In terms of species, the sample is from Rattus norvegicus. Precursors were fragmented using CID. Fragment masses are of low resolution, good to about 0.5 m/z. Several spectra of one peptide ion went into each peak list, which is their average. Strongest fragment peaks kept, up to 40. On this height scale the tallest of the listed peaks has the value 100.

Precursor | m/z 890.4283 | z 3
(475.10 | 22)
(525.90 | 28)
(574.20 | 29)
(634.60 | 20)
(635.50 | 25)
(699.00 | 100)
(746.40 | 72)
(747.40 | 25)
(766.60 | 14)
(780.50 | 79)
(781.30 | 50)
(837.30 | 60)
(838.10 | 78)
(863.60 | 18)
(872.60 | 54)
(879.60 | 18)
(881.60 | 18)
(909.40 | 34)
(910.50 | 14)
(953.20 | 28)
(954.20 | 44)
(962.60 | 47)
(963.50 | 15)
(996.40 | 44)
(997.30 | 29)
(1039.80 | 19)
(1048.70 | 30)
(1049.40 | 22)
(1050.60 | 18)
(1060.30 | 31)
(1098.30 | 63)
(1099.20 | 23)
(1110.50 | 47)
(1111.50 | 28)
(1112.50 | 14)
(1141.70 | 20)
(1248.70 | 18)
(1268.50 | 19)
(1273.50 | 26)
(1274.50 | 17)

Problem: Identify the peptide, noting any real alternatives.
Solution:
1. SGLHRPVSTDFAQYNSYGDVSGGVR (near certain)

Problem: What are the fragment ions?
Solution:
* 475.10 = y(5)
* 525.90 = b(10)++
* 574.20 = y(6)
* 634.60 = b(12)++
* 699.00 = b(13)++
* 746.40 = y(8)
* 780.50 = b(14)++
* 837.30 = b(15)++
* 909.40 = y(9)
* 910.50 = y(9) iso1
* 962.60 = b(17)++
* 996.40 = y(10)
* 997.30 = y(10) iso1
* 1048.70 = b(19)++
* 1060.30 = y(20)++
* 1098.30 = b(20)++
* 1110.50 = y(11)
* 1111.50 = y(11) iso1
* 1141.70 = b(21)++
* 1268.50 = b(12)
* 1273.50 = y(12)
* 1274.50 = y(12) iso1

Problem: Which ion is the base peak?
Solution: The peak at m/z 699.00 belongs to b(13)++, i.e. the first 13 residues (SGLHRPVSTDFAQ), charge 2+.

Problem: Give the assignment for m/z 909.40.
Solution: m/z 909.40: y(9), the last 9 residues (YGDVSGGVR), charge 1+.

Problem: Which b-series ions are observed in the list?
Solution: b10, b12, b13, b14, b15, b17, b19, b20 and b21.

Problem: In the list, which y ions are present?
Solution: y5, y6, y8, y9, y10, y11, y12 and y20.